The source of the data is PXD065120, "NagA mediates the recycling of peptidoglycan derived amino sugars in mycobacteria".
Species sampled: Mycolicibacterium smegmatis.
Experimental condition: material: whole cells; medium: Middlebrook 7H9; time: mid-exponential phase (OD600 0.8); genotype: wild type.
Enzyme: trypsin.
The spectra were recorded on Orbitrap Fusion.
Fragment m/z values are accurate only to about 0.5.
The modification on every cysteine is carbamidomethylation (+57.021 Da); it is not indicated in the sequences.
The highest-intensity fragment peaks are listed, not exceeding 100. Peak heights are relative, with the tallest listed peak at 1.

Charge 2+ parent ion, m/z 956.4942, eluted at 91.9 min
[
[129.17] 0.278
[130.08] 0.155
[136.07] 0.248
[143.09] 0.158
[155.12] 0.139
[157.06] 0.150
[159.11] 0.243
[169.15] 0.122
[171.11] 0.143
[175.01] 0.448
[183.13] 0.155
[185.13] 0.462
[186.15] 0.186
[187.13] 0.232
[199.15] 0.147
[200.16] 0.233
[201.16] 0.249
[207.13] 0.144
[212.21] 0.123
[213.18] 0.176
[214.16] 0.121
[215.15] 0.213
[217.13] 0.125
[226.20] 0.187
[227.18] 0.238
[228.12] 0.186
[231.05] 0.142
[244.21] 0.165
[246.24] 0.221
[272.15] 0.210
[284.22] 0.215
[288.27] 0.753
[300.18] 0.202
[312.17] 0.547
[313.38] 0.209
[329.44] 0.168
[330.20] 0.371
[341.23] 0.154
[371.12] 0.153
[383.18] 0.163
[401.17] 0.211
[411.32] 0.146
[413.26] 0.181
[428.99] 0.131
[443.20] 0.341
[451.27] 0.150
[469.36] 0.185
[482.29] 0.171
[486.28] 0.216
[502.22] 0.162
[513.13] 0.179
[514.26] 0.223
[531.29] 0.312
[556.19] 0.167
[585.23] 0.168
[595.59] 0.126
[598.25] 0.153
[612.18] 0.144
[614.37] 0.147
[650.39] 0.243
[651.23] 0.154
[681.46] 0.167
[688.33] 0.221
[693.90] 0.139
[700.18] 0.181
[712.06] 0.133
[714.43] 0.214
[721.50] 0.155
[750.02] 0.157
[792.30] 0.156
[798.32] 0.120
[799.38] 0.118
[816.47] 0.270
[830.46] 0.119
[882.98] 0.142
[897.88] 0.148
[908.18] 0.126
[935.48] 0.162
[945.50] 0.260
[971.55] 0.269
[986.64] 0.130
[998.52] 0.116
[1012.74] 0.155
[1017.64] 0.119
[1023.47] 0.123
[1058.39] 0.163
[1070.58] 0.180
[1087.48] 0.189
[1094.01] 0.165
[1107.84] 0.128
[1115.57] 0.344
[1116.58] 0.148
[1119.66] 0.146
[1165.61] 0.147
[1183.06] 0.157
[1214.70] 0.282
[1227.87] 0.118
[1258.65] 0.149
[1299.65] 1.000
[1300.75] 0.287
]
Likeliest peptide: DTLIAVPDEHGLTFDIR - 0.99
PTMs: none
Formula: C85H134N22O28
Mass error: +0.0 ppm
Bond coverage: 8 of 16
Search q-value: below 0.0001
Source protein: Protocatechuate 3,4-dioxygenase, alpha subunit (pcaG, A0QVK1)
Position in protein: 152-168
Measured neutral mass: 1910.974 Da
Order not fixed by the main ion series: D1-T2, P7-D8, E9-D15
Matched peaks:
mz,ion
1299.65,y11
288.27,y2
312.17,b3-H2O
175.01,y1
330.20,b3
443.20,b4
1300.75,y11 iso1
650.39,y11^2
514.26,b5
486.28,a5
1087.48,y9
157.06,y1-H2O
199.15,b2-H2O
217.13,b2